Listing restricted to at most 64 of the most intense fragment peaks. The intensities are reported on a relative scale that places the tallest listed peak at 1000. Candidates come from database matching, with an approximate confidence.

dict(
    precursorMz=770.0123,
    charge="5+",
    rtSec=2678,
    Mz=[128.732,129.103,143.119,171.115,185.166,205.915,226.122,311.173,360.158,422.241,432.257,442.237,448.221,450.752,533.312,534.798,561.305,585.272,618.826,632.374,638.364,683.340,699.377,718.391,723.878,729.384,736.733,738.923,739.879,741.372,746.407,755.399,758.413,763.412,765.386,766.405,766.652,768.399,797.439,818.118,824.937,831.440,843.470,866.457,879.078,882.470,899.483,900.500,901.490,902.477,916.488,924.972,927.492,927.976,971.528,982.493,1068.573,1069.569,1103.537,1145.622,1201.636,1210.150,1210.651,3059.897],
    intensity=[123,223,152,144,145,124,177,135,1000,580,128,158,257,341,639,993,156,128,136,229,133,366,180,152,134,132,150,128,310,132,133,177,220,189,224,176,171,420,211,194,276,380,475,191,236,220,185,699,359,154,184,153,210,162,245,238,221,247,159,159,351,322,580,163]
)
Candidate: GLSGKDAEHILDEIGITVNKNTIPFDPAGPNVTSGIR 99%
Mods: none | Chemical formula: C168H273N47O56 | Theoretical neutral mass: 3844.9959 Da | Precursor error: +7.6 ppm | Explained intensity: 67% | Cleavages seen: 18 of 36 | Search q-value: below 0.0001 | Protein match: Serine hydroxymethyltransferase (glyA, A0A8S0W6D0)
Interpreted peaks:
m/z 143.119: a2
m/z 171.115: b2
m/z 226.122: int PAG
m/z 311.173: int PNV
m/z 360.158: int PFD
m/z 422.241: y8^2
m/z 432.257: y4
m/z 442.237: y9-17^2
m/z 448.221: b9^2
m/z 450.752: y9^2
m/z 533.312: y5
m/z 534.798: y11^2
m/z 561.305: b11^2
m/z 585.272: int PFDPAG
m/z 618.826: b12^2
m/z 632.374: y6
m/z 683.340: b13^2
m/z 729.384: y7-17
m/z 739.879: b14^2
m/z 746.407: y7
m/z 766.405: precursor-18^5
m/z 768.399: b15^2
m/z 824.937: b16^2
m/z 843.470: y8
m/z 866.457: b17-18^2
m/z 882.470: y9-18
m/z 900.500: y9
m/z 916.488: b18-17^2
m/z 924.972: b18^2
m/z 971.528: y10
m/z 1068.573: y11
m/z 1069.569: y11 iso1
m/z 1201.636: b23-17^2
m/z 1210.150: b23^2
m/z 1210.651: b23^2 iso1

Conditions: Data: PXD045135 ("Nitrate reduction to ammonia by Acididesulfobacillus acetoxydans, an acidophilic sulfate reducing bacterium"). The sample was prepared from Acididesulfobacillus acetoxydans. Recorded for this sample: strain: DSM 29876; material: cells; medium: anoxic basal medium with glycerol and yeast extract; time: mid-exponential phase; treatment: sulfate as electron acceptor (20 mM sulfate). The sample was digested using trypsin. Instrument = Orbitrap Exploris 480; fragmentation = HCD.